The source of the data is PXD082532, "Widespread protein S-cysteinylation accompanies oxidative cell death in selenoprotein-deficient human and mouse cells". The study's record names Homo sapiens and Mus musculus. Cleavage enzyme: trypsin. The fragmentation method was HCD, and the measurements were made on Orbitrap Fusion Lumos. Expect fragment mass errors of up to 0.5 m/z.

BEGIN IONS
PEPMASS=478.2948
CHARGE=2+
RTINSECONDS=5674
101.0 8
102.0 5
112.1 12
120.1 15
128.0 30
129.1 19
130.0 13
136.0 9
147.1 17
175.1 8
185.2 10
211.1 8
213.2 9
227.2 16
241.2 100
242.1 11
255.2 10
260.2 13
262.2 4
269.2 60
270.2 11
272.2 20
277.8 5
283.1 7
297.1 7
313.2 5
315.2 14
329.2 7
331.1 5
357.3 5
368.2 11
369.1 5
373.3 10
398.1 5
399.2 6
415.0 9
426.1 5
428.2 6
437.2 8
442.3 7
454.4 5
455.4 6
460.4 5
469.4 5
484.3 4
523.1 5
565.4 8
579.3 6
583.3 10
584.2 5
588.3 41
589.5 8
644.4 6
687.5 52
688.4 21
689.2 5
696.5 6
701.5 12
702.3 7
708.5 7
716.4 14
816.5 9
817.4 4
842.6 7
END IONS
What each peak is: y1 +K = 147.1 | y2 +L = 260.2 | y3 +L = 373.3 | y5 +SQ = 588.3 | y6 +V = 687.5 | y7 +E = 816.5 | b2 +[+26.0157]-IE = 269.2 | b3 +V = 368.2 | b5 +SQ = 583.3 | b6 +L = 696.5 | y4-NH3 = 484.3 | b4-H2O = 437.2 | b5-H2O = 565.4 | a1 = 112.1 | a2 = 241.2 | p-H2O 2+ = 469.4 | b5 13C = 584.2 | y5 13C = 589.5 | y6 13C = 688.4 | y7 13C = 817.4
Match: [+26.0157]-IEVSQLLK, probability 45% / [+26.0157]-LEVSQILK, probability 45%
Precursor neutral mass: 954.575 Da